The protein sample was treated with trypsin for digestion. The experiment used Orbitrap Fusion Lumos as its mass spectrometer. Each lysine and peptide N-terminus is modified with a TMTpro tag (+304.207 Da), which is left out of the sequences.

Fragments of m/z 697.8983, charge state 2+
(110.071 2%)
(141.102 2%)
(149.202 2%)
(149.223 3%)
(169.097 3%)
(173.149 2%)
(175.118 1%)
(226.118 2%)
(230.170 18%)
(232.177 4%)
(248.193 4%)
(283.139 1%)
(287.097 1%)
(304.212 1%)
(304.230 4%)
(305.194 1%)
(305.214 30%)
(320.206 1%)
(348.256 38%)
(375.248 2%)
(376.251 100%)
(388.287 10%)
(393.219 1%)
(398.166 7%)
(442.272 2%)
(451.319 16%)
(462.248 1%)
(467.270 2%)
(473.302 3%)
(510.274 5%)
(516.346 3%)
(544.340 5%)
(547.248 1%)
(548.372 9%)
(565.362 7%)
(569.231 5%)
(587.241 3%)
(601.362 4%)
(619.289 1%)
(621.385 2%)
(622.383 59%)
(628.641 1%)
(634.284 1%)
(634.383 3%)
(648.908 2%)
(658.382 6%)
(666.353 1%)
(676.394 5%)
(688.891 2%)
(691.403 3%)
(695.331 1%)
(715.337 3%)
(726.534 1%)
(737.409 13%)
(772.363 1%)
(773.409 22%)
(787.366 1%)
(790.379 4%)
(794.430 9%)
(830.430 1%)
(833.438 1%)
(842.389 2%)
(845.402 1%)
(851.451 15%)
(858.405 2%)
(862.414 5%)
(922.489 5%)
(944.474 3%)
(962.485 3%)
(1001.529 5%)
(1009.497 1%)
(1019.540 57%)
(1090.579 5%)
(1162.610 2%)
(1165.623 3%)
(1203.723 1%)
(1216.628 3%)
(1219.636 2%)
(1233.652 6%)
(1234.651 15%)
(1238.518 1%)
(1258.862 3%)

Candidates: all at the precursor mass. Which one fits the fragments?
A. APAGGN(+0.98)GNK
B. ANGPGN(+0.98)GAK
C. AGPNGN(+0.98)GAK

(A)

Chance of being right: 0.99
Explained peaks:
int PA-28	141.102
int PA	169.097
int PAG	226.118
int PAGG	283.139
int N(+0.98)GN	287.097
whole tag	305.214
a1	348.256
b1	376.251
int PAGGN(+0.98)	398.166
y1	451.319
b2	473.302
y8(2+)	510.274
a3	516.346
b3	544.340
y2	565.362
b4	601.362
y3	622.383
b5	658.382
precursor-18(2+)	688.891
y4	737.409
b6	773.409
y5	794.430
b7	830.430
y6	851.451
y7	922.489
b8	944.474
y8	1019.540